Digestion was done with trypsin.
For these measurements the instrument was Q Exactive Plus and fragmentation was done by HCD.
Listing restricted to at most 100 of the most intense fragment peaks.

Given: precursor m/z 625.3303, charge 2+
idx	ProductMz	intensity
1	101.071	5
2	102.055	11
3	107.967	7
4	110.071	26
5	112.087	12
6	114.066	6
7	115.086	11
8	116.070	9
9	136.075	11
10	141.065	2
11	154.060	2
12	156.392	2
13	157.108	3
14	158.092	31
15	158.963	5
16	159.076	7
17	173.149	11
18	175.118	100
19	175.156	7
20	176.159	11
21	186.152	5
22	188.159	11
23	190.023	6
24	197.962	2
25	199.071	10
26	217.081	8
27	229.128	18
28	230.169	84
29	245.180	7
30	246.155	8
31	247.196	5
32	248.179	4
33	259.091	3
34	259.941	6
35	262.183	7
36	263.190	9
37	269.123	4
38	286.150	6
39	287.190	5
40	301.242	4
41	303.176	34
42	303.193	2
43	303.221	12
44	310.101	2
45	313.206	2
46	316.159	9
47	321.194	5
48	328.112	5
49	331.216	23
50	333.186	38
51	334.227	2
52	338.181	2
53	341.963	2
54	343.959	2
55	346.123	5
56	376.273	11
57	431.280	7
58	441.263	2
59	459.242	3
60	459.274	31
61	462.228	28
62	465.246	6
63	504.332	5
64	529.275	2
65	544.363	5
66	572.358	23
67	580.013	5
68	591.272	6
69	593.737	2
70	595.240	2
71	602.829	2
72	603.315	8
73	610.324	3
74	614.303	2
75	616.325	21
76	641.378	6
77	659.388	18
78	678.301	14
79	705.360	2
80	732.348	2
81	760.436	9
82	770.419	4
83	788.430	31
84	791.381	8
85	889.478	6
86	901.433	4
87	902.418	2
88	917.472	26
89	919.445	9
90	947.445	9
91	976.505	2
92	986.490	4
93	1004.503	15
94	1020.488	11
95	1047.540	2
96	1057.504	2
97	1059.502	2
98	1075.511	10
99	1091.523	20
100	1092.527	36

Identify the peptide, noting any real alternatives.
(tmt)-TQLSEESAR
Probability correct: 99%

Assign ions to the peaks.
101.071 Imm-Q
102.055 Imm-E
112.087 Imm-R-NH3
141.065 SA-H2O internal
157.108 y1-H2O
158.092 y1-NH3
159.076 SA internal
175.118 y1
199.071 SE-H2O internal
217.081 SE internal
229.128 y2-NH3
230.169 cleaved tag
246.155 y2
259.091 EE internal
303.221 a1
316.159 y3-NH3
328.112 SEE-H2O internal
331.216 b1
333.186 y3
346.123 SEE internal
431.280 a2
441.263 b2-H2O
459.274 b2
462.228 y4
544.363 a3
572.358 b3
591.272 y5
616.325 parent-H2O++
641.378 b4-H2O
659.388 b4
678.301 y6
760.436 a5
770.419 b5-H2O
788.430 b5
791.381 y7
889.478 a6
901.433 y8-H2O
902.418 y8-NH3
917.472 b6
919.445 y8
976.505 a7
986.490 b7-H2O
1004.503 b7

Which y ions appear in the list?
y1, y2, y3, y4, y5, y6, y7 and y8.

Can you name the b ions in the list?
b1, b2, b3, b4, b5, b6 and b7.

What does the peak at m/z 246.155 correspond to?
That peak, m/z 246.155, is y2: the last 2 residues (AR), charge 1+.